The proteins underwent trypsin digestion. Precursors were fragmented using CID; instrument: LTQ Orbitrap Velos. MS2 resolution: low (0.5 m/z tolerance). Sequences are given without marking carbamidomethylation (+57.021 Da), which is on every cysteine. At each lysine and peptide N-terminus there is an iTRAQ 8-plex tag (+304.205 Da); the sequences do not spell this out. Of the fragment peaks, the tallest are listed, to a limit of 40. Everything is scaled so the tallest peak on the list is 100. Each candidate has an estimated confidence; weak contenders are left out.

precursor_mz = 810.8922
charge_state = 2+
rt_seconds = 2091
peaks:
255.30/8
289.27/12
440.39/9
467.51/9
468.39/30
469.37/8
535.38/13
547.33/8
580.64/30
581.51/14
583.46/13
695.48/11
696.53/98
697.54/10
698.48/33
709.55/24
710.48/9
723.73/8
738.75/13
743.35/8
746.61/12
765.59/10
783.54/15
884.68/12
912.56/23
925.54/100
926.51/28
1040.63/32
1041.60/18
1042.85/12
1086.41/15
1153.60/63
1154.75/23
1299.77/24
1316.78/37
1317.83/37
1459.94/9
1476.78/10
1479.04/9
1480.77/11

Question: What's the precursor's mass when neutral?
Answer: 1619.770 Da, i.e. (m/z − 1.00728) × 2.

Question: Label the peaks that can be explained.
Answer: 289.27 (y2 +NR) | 709.55 (y5 +EYQ) | 925.54 (y7 +SE) | 1040.63 (y8 +D) | 1153.60 (y9 +L) | 468.39 (b1 +Y) | 581.51 (b2 +L) | 696.53 (b3 +D) | 783.54 (b4 +S) | 912.56 (b5 +E) | 765.59 (b4-H2O) | 440.39 (a1) | 469.37 (b1 13C) | 697.54 (b3 13C) | 710.48 (y5 13C) | 926.51 (y7 13C) | 1154.75 (y9 13C)

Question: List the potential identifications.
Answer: YLDSEEYQNR
How sure: near certain, 99%
Lower-ranked matches: none

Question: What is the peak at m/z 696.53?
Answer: m/z 696.53 is b3: the first 3 residues (YLD), charge 1+.

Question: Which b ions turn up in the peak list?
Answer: b1, b2, b3, b4 and b5.

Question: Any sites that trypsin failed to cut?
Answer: None were missed.